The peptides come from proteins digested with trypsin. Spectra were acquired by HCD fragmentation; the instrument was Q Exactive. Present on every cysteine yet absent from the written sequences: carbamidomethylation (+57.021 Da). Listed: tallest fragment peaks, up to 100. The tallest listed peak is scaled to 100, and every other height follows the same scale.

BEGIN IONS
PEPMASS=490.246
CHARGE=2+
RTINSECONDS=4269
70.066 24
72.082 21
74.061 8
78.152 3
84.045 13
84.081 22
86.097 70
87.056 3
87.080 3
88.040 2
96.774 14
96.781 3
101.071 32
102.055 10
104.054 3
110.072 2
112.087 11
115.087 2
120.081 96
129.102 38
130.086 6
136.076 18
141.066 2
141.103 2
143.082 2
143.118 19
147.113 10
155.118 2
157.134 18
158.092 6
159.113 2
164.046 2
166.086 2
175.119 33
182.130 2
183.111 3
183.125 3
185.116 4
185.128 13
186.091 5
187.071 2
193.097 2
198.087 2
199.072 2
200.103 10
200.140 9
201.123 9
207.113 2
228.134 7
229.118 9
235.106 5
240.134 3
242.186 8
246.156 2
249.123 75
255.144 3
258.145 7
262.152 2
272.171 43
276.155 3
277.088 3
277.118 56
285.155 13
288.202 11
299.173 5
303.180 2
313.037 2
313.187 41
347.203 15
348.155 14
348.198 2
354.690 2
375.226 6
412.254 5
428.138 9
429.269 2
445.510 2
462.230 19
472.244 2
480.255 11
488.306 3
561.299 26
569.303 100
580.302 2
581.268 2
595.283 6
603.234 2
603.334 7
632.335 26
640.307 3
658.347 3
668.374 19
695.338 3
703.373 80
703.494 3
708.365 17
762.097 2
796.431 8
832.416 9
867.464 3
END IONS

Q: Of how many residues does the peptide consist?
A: 9 residues.

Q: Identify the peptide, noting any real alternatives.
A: FEAAVDTAR
Probability: 99%
Next best: n/a

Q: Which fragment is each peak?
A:
72.082 → V immonium
74.061 → T immonium
84.045 → E-H2O immonium
88.040 → D immonium
102.055 → E immonium
112.087 → R-NH3 immonium
120.081 → F immonium
158.092 → y1-NH3
175.119 → y1
246.156 → y2
249.123 → a2
277.118 → b2
347.203 → y3
348.155 → b3
462.230 → y4
561.299 → y5
632.335 → y6
703.373 → y7
832.416 → y8

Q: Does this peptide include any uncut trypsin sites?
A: There are none.

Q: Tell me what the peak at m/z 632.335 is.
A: The peak at m/z 632.335 belongs to y6, i.e. the last 6 residues (AVDTAR), charge 1+.

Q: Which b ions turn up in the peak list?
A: b2 and b3.

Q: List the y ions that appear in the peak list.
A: y1, y2, y3, y4, y5, y6, y7 and y8.